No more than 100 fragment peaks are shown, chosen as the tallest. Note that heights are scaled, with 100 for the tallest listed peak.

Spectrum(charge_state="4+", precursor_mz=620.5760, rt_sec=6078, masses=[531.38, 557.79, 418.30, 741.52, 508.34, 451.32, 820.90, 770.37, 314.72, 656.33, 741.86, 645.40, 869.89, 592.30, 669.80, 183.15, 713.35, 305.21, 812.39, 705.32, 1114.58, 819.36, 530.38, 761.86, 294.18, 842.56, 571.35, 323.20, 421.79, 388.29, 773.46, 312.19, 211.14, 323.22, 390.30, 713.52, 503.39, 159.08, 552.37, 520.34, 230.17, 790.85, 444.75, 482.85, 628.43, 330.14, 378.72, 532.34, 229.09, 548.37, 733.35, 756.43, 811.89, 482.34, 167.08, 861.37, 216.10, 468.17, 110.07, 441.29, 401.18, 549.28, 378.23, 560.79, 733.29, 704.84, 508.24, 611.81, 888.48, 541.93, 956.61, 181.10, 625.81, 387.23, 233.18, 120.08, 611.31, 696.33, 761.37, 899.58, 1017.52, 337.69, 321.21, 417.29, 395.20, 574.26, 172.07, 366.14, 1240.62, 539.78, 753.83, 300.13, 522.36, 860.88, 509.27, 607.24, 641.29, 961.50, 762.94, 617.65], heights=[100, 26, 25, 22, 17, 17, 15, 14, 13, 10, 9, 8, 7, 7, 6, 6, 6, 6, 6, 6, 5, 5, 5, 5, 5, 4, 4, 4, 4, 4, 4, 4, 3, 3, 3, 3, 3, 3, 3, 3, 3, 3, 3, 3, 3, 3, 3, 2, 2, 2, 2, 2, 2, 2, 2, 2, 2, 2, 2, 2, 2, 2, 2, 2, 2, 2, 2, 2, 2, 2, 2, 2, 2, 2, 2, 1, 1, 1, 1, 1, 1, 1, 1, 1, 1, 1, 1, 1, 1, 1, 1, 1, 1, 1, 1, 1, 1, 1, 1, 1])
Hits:
1. (tmtpro)-LIPITGGNAGS(ph)PEDQHGK(tmtpro): firm
PTMs: a TMTpro tag on the N-terminus, phosphorylation on S11 and a TMTpro tag on K18 | Monoisotopic mass: 2478.2765 Da | Error: -0.6 ppm | Cleavages seen: 17 of 17 | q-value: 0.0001
Assigned peaks: 110.07: imm. H, 159.08: int(TG), 172.07: int(GN), 183.15: int(IP-28), 211.14: int(IP), 216.10: int(TGG), 229.09: int(GGN), 294.18: int(PIT-18), 300.13: int(GGNA), 305.21: tag ion, 312.19: int(PIT), 323.20: y3^2, 330.14: int(TGGN), 378.72: y4-17^2, 387.23: y4^2, 390.30: a1, 418.30: b1, 444.75: y5^2, 451.32: y1, 503.39: a2, 508.34: y2, 509.27: y6^2, 531.38: b2, 549.28: y7-17^2, 557.79: y7^2, 592.30: y8-98^2, 607.24: int(PEDQH), 628.43: b3, 641.29: y8^2, 645.40: y3, 656.33: y10-98^2, 669.80: y9^2, 705.32: y10^2, 713.35: y11-98^2, 713.52: a4, 741.52: b4, 741.86: y12-98^2, 753.83: y11-17^2, 756.43: y4-17, 770.37: y13-98^2, 773.46: y4, 790.85: y12^2, 819.36: y13^2, 820.90: y14-98^2, 842.56: b5, 860.88: y14-18^2, 861.37: y14-17^2, 869.89: y14^2, 888.48: y5, 899.58: b6, 956.61: b7, 1017.52: y6, 1114.58: y7, 1240.62: y9-98

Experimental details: Experimental condition: fraction: 1. Protein cleavage by trypsin. MS/MS fragmentation: HCD.